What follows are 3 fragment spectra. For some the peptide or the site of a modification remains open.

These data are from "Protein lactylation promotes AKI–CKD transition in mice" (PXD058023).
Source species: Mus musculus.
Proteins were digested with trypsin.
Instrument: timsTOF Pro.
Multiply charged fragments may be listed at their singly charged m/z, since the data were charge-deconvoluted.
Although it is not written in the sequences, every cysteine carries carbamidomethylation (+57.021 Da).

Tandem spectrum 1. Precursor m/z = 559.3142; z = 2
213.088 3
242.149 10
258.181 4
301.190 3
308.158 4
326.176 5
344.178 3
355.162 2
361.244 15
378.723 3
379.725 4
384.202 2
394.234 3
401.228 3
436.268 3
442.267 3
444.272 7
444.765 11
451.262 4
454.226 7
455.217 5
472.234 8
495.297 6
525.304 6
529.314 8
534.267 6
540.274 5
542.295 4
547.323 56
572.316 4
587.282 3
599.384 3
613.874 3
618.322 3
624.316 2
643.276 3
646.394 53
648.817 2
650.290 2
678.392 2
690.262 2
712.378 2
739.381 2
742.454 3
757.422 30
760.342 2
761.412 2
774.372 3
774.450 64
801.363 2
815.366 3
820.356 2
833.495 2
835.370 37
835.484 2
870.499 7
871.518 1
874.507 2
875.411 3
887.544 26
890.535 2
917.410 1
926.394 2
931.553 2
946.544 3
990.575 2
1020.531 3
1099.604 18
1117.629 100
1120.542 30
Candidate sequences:
1. ETLQVWK[+86.0368]K - more likely than not, 80%
2. ETLQVWKK[+86.0368] - less likely, 10%
Positional isomers that this scan does not fully resolve.
From protein: N-acylglucosamine 2-epimerase (Renbp, P82343) | Precursor neutral mass: 1116.614 Da
Peak labels (top candidate):
m/z 213.088: b_2-H2O
m/z 242.149: internal-LQ
m/z 326.176: b_3-H2O
m/z 344.178: b_3
m/z 361.244: y_2
m/z 442.267: internal-TLQV
m/z 444.272: y_6^2
m/z 454.226: b_4-H2O
m/z 455.217: b_4-NH3
m/z 472.234: b_4
m/z 529.314: y_3-H2O
m/z 547.323: y_3
m/z 646.394: y_4
m/z 739.381: b_6-H2O
m/z 757.422: y_5-NH3
m/z 774.450: y_5
m/z 870.499: y_6-NH3
m/z 887.544: y_6
m/z 1117.629: p

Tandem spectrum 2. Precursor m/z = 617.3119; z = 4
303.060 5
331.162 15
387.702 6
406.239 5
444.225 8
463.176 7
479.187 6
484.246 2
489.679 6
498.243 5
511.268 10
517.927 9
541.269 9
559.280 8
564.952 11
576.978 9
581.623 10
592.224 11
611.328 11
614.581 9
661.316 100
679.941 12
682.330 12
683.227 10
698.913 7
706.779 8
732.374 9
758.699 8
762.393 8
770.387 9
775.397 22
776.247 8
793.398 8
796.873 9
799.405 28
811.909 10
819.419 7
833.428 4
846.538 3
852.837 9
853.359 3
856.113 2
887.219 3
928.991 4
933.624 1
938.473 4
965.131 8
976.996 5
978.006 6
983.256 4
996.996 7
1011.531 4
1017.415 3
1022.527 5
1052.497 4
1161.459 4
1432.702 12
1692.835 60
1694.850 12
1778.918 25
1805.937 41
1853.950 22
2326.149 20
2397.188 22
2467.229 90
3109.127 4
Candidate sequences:
1. AAEQNVSK[+86.0368]LHHEVYLPNDTSK - less likely, 35%
Precursor neutral mass: 2465.218 Da
Peak labels:
m/z 331.162: y_6^2
m/z 387.702: y_7^2
m/z 564.952: b_14^3
m/z 661.316: y_6
m/z 732.374: y_18^3
m/z 775.397: y_19^3
m/z 976.996: y_16^2
m/z 1692.835: b_14
m/z 1805.937: b_15
m/z 1853.950: y_15

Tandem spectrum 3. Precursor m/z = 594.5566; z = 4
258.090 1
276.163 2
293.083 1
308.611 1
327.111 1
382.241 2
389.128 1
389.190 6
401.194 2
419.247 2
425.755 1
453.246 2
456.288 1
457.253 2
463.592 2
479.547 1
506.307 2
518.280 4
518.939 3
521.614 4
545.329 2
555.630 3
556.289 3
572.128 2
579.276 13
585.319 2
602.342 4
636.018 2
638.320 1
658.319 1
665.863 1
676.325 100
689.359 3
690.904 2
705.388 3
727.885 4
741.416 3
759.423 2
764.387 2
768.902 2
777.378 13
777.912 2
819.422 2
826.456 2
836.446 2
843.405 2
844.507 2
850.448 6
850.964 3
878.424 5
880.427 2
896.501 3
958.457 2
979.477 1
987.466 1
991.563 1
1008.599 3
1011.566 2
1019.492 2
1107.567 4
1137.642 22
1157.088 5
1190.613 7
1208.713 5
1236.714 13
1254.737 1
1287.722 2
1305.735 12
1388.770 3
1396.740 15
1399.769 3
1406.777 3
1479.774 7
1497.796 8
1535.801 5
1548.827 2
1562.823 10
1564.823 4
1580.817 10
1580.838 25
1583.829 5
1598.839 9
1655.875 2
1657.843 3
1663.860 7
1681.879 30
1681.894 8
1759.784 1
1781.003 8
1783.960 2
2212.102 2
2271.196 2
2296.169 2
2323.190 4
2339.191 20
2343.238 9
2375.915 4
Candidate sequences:
1. KPVGK[+86.0368]YHIQVCTTTPCMLR - highly likely, 85%
From protein: NADH dehydrogenase [ubiquinone] flavoprotein 2, mitochondrial (Ndufv2, Q9D6J6) | Precursor neutral mass: 2374.197 Da
Peak labels:
m/z 258.090: internal-PC
m/z 382.241: b_4
m/z 389.190: y_6^2
m/z 419.247: y_3
m/z 579.276: y_4
m/z 676.325: y_5
m/z 777.378: y_6
m/z 850.448: b_14^2
m/z 878.424: y_7
m/z 896.501: b_7
m/z 979.477: y_8
m/z 991.563: b_8-H2O
m/z 1137.642: b_9
m/z 1208.713: a_10
m/z 1236.714: b_10
m/z 1396.740: b_11
m/z 1479.774: b_12-H2O
m/z 1497.796: b_12
m/z 1580.817: b_13-H2O
m/z 1598.839: b_13
m/z 1681.879: b_14-H2O